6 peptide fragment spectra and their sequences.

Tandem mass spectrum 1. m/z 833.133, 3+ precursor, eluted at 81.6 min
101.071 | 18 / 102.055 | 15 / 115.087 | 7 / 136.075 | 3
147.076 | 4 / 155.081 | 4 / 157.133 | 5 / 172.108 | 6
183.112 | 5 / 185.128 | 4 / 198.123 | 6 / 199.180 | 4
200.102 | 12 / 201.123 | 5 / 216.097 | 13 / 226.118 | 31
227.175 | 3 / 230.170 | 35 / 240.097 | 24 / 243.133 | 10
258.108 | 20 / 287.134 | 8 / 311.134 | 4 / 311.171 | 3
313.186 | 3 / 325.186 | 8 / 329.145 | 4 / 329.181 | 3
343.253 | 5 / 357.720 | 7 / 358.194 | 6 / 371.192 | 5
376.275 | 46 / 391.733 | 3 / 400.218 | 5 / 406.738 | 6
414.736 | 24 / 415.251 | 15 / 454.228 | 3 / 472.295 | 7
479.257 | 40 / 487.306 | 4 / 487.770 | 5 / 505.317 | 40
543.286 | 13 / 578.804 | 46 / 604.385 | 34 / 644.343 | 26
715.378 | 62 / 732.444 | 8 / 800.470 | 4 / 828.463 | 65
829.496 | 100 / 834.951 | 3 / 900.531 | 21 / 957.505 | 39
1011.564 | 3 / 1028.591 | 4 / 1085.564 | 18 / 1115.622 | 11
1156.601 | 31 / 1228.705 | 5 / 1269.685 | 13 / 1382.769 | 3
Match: [+229.1629]-LEGDALEQAIISQAPQVEK[+229.1629], 99%
Fragment ions: 101.071 is imm Q; 102.055 is imm E; 157.133 is int. AL-CO; 172.108 is int. QA-CO; 183.112 is int. IS-H2O; 185.128 is int. AL; 198.123 is int. PQ-CO; 199.180 is int. II-CO; 200.102 is int. QA; 201.123 is int. IS; 216.097 is int. SQ; 226.118 is int. PQ; 227.175 is int. II; 230.170 is cleaved tag; 240.097 is int. EQ-H2O; 243.133 is int. LE; 258.108 is int. EQ; 287.134 is int. SQA; 311.134 is int. EQA-H2O; 311.171 is int. ISQ-H2O; 313.186 is int. QAI; 325.186 is int. PQV; 329.145 is int. EQA; 329.181 is int. ISQ; 343.253 is b(1); 357.720 is y(4)-H2O++; 371.192 is int. LEQ; 376.275 is y(1); 400.218 is int. ISQA; 406.738 is y(5)-NH3++; 415.251 is y(5)++; 454.228 is int. PQVE; 472.295 is b(2); 487.306 is y(2)-H2O; 505.317 is y(2); 604.385 is y(3); 644.343 is b(4); 715.378 is b(5); 732.444 is y(4); 800.470 is a(6); 828.463 is b(6); 829.496 is y(5); 900.531 is y(6); 957.505 is b(7); 1011.564 is y(7)-NH3; 1028.591 is y(7); 1085.564 is b(8); 1115.622 is y(8); 1156.601 is b(9); 1228.705 is y(9); 1269.685 is b(10); 1382.769 is b(11)

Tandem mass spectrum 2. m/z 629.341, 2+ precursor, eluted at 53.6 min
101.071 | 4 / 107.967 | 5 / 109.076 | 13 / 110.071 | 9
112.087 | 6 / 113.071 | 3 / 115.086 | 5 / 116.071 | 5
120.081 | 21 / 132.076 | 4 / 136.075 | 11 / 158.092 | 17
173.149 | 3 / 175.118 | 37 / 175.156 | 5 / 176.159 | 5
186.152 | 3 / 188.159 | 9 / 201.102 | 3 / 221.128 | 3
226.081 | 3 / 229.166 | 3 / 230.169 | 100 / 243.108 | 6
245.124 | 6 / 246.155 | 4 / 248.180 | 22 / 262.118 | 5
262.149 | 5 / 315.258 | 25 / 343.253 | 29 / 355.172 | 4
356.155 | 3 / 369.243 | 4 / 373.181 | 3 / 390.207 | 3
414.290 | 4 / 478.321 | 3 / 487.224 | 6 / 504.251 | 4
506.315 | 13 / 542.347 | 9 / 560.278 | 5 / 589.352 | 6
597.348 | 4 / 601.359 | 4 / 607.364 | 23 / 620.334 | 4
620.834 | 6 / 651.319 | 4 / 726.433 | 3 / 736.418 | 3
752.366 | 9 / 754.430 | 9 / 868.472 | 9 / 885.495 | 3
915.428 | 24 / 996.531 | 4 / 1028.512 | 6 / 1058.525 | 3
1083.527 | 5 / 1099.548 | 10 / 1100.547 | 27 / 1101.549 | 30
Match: [+229.1629]-IYTFNQSR, 99%
Fragment ions: 101.071 is imm Q; 112.087 is imm R-NH3; 120.081 is imm F; 136.075 is imm Y; 158.092 is y(1)-NH3; 175.118 is y(1); 230.169 is cleaved tag; 243.108 is int. NQ; 245.124 is y(2)-NH3; 262.118 is int. FN; 262.149 is y(2); 315.258 is a(1); 343.253 is b(1); 373.181 is y(3)-NH3; 390.207 is y(3); 478.321 is a(2); 487.224 is y(4)-NH3; 504.251 is y(4); 506.315 is b(2); 589.352 is b(3)-H2O; 607.364 is b(3); 620.334 is precursor-H2O++; 651.319 is y(5); 726.433 is a(4); 736.418 is b(4)-H2O; 752.366 is y(6); 754.430 is b(4); 868.472 is b(5); 915.428 is y(7); 996.531 is b(6)

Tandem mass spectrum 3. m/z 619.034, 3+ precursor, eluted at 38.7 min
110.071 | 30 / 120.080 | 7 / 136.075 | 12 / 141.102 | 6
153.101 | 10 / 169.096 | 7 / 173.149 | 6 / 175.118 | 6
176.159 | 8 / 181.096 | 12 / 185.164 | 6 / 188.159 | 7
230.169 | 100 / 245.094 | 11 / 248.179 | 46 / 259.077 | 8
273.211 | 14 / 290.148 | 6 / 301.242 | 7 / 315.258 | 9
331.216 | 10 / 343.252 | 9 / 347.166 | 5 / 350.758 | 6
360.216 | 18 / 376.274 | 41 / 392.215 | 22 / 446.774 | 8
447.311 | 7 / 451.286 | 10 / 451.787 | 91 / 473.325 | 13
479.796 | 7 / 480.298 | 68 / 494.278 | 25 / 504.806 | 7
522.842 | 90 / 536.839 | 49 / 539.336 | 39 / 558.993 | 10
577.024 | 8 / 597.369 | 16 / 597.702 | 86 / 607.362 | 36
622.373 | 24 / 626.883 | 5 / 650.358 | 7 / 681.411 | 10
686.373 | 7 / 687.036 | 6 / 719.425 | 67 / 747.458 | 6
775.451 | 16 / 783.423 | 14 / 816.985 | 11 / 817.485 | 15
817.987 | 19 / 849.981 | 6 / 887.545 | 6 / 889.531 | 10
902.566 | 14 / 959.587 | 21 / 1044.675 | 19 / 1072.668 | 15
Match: [+229.1629]-LK[+229.1629]SDGIPM[+15.9949]YK[+229.1629], 99%
Fragment ions: 136.075 is imm Y; 230.169 is cleaved tag; 315.258 is a(1); 343.252 is b(1); 350.758 is b(2)++; 360.216 is y(4)-CH4SO++; 376.274 is y(1); 392.215 is y(4)++; 451.787 is b(4)++; 480.298 is b(5)++; 536.839 is b(6)++; 539.336 is y(2); 597.702 is precursor-CH4SO+++; 622.373 is y(3)-CH4SO; 686.373 is y(3); 719.425 is y(4)-CH4SO; 783.423 is y(4); 889.531 is y(6)-CH4SO; 902.566 is b(4); 959.587 is b(5); 1044.675 is a(6); 1072.668 is b(6)

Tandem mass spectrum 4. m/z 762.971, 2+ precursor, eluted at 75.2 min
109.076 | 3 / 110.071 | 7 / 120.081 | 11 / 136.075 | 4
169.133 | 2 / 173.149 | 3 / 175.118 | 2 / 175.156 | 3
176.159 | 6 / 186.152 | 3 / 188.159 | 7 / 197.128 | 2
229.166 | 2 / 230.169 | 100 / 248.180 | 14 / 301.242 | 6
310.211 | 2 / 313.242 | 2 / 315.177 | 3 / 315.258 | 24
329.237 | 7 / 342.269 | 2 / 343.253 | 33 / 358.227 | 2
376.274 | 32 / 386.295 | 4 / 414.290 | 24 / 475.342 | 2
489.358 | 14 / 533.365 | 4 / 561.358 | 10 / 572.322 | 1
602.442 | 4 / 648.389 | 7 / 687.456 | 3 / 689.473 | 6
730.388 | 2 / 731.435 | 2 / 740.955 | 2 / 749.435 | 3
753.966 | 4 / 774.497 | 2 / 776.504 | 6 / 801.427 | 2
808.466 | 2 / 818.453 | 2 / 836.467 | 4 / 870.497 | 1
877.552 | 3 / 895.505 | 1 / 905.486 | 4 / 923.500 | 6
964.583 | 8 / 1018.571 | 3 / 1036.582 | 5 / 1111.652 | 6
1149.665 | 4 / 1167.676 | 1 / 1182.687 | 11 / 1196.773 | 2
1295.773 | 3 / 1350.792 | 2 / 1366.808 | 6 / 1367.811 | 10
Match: [+229.1629]-IAFSTSSLLK[+229.1629], 99%
Fragment ions: 120.081 is imm F; 230.169 is cleaved tag; 315.258 is a(1); 343.253 is b(1); 376.274 is y(1); 386.295 is a(2); 414.290 is b(2); 489.358 is y(2); 533.365 is a(3); 561.358 is b(3); 602.442 is y(3); 648.389 is b(4); 689.473 is y(4); 749.435 is b(5); 753.966 is precursor-H2O++; 776.504 is y(5); 818.453 is b(6)-H2O; 836.467 is b(6); 877.552 is y(6); 895.505 is a(7); 905.486 is b(7)-H2O; 923.500 is b(7); 964.583 is y(7); 1018.571 is b(8)-H2O; 1036.582 is b(8); 1111.652 is y(8); 1149.665 is b(9); 1182.687 is y(9)

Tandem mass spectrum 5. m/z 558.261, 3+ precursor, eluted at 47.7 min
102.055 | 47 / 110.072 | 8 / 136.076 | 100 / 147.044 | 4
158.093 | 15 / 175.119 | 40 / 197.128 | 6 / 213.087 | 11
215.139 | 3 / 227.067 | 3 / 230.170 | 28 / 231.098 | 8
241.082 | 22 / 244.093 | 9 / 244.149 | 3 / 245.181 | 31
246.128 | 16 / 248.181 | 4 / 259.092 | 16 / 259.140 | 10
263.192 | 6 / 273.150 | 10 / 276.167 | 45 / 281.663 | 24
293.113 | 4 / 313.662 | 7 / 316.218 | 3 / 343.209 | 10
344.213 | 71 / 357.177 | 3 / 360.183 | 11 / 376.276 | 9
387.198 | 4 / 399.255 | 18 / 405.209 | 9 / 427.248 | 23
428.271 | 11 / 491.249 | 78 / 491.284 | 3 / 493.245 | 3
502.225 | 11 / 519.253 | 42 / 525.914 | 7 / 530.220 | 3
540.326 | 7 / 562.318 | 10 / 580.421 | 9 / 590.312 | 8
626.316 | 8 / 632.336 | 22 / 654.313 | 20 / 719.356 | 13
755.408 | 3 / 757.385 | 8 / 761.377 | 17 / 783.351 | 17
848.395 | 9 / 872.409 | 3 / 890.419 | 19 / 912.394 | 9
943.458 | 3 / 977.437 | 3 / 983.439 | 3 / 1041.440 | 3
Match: [+229.1629]-NM[+15.9949]YEEEINETR, 99%
Fragment ions: 102.055 is imm E; 136.076 is imm Y; 158.093 is y(1)-NH3; 175.119 is y(1); 213.087 is int. ET-H2O; 230.170 is cleaved tag; 231.098 is int. ET; 241.082 is int. EE-H2O; 244.093 is int. NE; 259.092 is int. EE; 259.140 is y(2)-NH3; 276.167 is y(2); 293.113 is int. YE; 316.218 is a(1); 344.213 is b(1); 357.177 is int. EIN; 387.198 is y(3)-H2O; 405.209 is y(3); 427.248 is b(2)-CH4SO; 491.249 is b(2); 502.225 is y(4)-NH3; 519.253 is y(4); 590.312 is b(3)-CH4SO; 626.316 is a(3); 632.336 is y(5); 654.313 is b(3); 719.356 is b(4)-CH4SO; 761.377 is y(6); 783.351 is b(4); 848.395 is b(5)-CH4SO; 872.409 is y(7)-H2O; 890.419 is y(7); 912.394 is b(5); 977.437 is b(6)-CH4SO; 1041.440 is b(6)

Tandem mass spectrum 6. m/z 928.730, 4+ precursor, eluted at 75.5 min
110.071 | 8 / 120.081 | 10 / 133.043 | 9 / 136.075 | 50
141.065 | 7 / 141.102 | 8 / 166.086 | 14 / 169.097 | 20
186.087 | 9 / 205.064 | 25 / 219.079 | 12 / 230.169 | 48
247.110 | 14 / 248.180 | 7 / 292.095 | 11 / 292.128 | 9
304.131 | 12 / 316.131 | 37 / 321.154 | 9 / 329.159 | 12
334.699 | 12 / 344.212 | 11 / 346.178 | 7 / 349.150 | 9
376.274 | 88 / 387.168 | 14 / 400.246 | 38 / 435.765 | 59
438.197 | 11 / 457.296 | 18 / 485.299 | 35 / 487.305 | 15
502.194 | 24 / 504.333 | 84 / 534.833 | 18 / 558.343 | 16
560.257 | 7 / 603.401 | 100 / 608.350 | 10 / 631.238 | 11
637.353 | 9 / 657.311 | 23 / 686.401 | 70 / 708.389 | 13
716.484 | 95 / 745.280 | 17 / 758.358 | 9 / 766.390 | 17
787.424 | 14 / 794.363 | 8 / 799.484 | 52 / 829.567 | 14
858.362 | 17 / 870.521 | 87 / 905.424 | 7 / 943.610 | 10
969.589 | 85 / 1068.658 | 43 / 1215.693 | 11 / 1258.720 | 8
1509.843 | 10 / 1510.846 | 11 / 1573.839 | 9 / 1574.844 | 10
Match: [+229.1629]-NITQIAVVM[+15.9949]GSC[+57.0215]TAGGAYVPAM[+15.9949]ADENIIVQK[+229.1629], 99%
Fragment ions: 133.043 is imm C(cam); 136.075 is imm Y; 141.102 is int. PA-CO; 169.097 is int. PA; 186.087 is int. AGG; 205.064 is int. M[+15.9949]G; 219.079 is int. AM[+15.9949]; 230.169 is cleaved tag; 247.110 is int. VM[+15.9949]; 292.095 is int. M[+15.9949]GS; 292.128 is int. GAY; 304.131 is int. VM[+15.9949]G; 316.131 is int. PAM[+15.9949]; 344.212 is b(1); 346.178 is int. VVM[+15.9949]; 349.150 is int. GGAY; 376.274 is y(1); 387.168 is int. PAM[+15.9949]A; 457.296 is b(2); 487.305 is y(2)-NH3; 502.194 is int. PAM[+15.9949]AD; 504.333 is y(2); 558.343 is b(3); 603.401 is y(3); 631.238 is int. PAM[+15.9949]ADE; 686.401 is b(4); 716.484 is y(4); 787.424 is y(12)++; 799.484 is b(5); 829.567 is y(5); 870.521 is b(6); 943.610 is y(6); 969.589 is b(7); 1068.658 is b(8); 1215.693 is b(9); 1258.720 is y(9); 1509.843 is y(12)-CH4SO; 1510.846 is y(12)-CH4SO isotope; 1573.839 is y(12); 1574.844 is y(12) isotope

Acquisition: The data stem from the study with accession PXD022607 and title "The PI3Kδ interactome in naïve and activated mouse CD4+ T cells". Sample: Mus musculus. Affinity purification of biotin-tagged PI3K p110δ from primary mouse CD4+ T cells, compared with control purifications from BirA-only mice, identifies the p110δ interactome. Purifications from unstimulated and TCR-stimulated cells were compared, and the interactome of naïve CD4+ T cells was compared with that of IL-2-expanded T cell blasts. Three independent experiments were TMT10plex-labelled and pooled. Recorded for this sample: material: CD4+ T cell blasts; extract: streptavidin affinity purification; mixed: p110δ-AviTag vs control pull-down, unstimulated vs TCR-stimulated. Digestion was done with trypsin. Setup: Q Exactive Plus, HCD.